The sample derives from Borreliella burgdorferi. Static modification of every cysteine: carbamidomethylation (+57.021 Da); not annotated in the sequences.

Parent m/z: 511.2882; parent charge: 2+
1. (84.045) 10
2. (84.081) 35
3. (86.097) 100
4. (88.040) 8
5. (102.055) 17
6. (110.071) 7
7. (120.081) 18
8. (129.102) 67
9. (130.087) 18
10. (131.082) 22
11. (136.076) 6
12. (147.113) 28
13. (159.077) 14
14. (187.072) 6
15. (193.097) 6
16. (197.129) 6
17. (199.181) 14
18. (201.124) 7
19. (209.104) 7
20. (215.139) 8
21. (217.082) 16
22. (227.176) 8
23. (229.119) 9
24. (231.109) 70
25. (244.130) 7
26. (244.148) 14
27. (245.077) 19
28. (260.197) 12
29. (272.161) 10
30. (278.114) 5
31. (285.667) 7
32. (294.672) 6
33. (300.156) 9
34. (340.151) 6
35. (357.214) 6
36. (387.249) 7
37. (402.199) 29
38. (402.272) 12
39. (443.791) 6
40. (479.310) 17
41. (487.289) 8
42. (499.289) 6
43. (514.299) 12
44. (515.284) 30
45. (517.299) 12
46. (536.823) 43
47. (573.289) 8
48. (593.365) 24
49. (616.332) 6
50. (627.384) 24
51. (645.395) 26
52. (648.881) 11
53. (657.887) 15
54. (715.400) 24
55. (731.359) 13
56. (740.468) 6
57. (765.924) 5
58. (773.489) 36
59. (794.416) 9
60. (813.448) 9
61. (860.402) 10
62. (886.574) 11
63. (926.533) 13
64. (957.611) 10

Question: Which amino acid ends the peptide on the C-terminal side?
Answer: K (lysine).

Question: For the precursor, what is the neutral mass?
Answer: 1020.562 Da, where the mass equals 2 times (m/z − 1.00728).

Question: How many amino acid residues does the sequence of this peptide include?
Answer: The peptide has 9 residues.

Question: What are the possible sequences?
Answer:
1. KN(deam)ASGFRIK	0.90

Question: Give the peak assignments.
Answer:
* 84.08 = immonium K-NH3
* 86.10 = immonium L/I
* 120.08 = immonium F
* 129.10 = y1-H2O
* 130.09 = y1-NH3
* 147.11 = y1
* 244.13 = b2
* 260.20 = y2
* 402.20 = b4

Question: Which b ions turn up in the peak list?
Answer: b2 and b4.

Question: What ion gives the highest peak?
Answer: Ion immonium L/I is the peak at m/z 86.097: the immonium ion of leucine or isoleucine.

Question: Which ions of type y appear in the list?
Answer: y1 and y2.